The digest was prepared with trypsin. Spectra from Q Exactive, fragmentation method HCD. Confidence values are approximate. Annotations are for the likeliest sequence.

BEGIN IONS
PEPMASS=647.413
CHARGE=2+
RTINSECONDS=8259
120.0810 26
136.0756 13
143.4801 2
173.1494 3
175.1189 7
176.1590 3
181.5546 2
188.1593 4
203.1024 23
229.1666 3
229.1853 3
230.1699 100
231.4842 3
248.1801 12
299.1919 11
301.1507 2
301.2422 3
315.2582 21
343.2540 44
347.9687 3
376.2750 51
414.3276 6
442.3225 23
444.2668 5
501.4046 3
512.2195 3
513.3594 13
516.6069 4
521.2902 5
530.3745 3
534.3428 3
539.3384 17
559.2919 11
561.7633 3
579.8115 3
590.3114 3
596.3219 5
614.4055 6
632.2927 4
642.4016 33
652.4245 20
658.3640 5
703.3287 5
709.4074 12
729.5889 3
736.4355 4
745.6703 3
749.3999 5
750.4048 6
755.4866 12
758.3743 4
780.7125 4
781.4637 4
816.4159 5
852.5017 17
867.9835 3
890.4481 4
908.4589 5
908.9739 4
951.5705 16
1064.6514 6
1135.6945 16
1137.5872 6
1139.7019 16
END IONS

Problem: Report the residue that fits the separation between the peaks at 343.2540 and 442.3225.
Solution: The distance between the peaks is 99.0685, which fits the residue mass of valine (V), 99.0684.

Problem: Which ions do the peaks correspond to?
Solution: 230.1699 -> intact tag, 376.2750 -> y1, 343.2540 -> b1, 642.4016 -> b4, 442.3225 -> b2, 315.2582 -> a1, 652.4245 -> y3, 539.3384 -> y2, 852.5017 -> y5, 951.5705 -> y6, 136.0756 -> imm Y, 513.3594 -> b3, 755.4866 -> b5, 414.3276 -> a2, 614.4055 -> a4, 781.4637 -> y4

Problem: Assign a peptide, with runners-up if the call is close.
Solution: [TMT6plex]-LVAQ[Deamidated]LYK[TMT6plex] [99%]

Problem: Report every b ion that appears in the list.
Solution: b1, b2, b3, b4 and b5.